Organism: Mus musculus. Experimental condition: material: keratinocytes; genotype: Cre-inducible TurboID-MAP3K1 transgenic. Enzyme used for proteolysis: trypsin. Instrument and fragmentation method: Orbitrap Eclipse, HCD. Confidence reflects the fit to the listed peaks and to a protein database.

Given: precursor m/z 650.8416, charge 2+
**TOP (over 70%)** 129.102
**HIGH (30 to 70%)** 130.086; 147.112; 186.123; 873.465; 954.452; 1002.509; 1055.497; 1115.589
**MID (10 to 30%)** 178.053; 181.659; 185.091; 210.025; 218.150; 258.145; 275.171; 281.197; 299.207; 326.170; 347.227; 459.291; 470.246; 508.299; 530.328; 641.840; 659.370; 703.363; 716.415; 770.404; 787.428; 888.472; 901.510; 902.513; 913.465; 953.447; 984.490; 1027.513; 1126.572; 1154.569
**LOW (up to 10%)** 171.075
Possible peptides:
1) [Gln->pyro-Glu]-QLTSTQEALQAK (99%)
Modifications: cyclisation to pyroglutamate on the N-terminus
Mass error: +1.2 ppm
Intensity explained: 41%
Bond coverage: 8 of 11
Source protein: Golgin subfamily A member 3 (Golga3, P55937)
Position in protein: 721-732
Organism: Mus musculus
Order not shown by the fragments: Q1-T3, L9-Q10
Identified fragments: y1-H2O at 129.102; y1-NH3 at 130.086; y1 at 147.112; y2 at 218.150; b3 at 326.170; y4 at 459.291; y5 at 530.328; y6 at 659.370; y7-NH3 at 770.404; y7 at 787.428; y8 at 888.472; a11 at 1126.572; b11 at 1154.569